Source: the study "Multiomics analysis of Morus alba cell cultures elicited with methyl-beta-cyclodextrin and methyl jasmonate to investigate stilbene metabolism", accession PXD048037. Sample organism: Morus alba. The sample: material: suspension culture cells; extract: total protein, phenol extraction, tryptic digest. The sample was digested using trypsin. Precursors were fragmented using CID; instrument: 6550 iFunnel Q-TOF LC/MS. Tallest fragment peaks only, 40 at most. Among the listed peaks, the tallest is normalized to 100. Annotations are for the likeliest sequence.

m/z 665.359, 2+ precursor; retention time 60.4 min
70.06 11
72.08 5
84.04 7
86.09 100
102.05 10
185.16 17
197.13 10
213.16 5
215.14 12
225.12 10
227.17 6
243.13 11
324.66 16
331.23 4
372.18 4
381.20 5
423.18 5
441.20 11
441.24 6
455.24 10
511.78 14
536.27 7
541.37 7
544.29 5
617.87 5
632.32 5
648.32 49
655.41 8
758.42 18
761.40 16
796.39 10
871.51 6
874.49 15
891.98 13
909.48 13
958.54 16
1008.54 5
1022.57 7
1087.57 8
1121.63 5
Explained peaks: 86.09 (imm L/I), 758.42 (y_7), 958.54 (y_9), 215.14 (a_2), 70.06 (imm P), 243.13 (b_2), 441.20 (b_4-H2O), 225.12 (b_2-H2O), 102.05 (a_1), 655.41 (y_6), 1087.57 (y_10), 541.37 (y_5), 84.04 (imm E-H2O), 871.51 (y_8), 544.29 (y_10 2+), 331.23 (y_3)
Assignment: ELESICNPIIAK - confident, 99%
Modified residues: none
Molecular formula: C58H100N14O19S
Monoisotopic mass: 1328.7010 Da
Share of listed intensity explained: 49%
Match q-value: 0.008
Protein match: Heat shock 70 kDa protein 4 (L484_026327, W9R5Z5)
Protein positions: 604-615
Observed mass: 1328.703 Da
Order taken from the database: E1-L2, P8-I9, I10-K12